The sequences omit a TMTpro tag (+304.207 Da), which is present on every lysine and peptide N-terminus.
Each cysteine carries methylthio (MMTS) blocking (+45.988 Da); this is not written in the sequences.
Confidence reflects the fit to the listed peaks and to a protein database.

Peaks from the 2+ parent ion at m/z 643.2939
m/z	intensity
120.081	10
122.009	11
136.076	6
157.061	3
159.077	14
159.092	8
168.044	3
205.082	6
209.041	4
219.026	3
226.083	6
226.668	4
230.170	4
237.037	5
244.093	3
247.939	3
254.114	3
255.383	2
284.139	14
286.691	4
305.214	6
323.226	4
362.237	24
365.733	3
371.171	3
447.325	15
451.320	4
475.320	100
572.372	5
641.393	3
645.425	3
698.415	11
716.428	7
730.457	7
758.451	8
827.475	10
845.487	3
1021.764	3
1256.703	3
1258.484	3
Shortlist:
1. GLPWSCSAD, 99%
Elemental formula: C49[13C]7H85N11[15N]2O17S2 | Calculated mass: 1284.5803 Da | Mass error: -5.5 ppm | Matched intensity: 69% | Observed mass: 1284.573 Da | Peptide ends: one end was not made by the enzyme | Order not fixed by the main ion series: C6-S7, A8-D9
Fragment matches: 159.077 = internal-SA | 159.092 = imm. W | 205.082 = y2+ | 209.041 = internal-SC-CO | 219.026 = internal-SC-H2O | 237.037 = internal-SC | 284.139 = internal-PW | 305.214 = tag ion | 362.237 = b1+ | 371.171 = internal-PWS | 447.325 = a2+ | 475.320 = b2+ | 572.372 = b3+ | 730.457 = a4+ | 758.451 = b4+ | 827.475 = b5-H2O+ | 845.487 = b5+

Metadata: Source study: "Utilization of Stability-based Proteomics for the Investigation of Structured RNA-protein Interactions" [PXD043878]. Sample species: Homo sapiens. Sample conditions: strain: LNCaP; material: nuclear lysate. Proteolysis: trypsin. The instrument was Orbitrap Exploris 480, and the fragmentation method was HCD.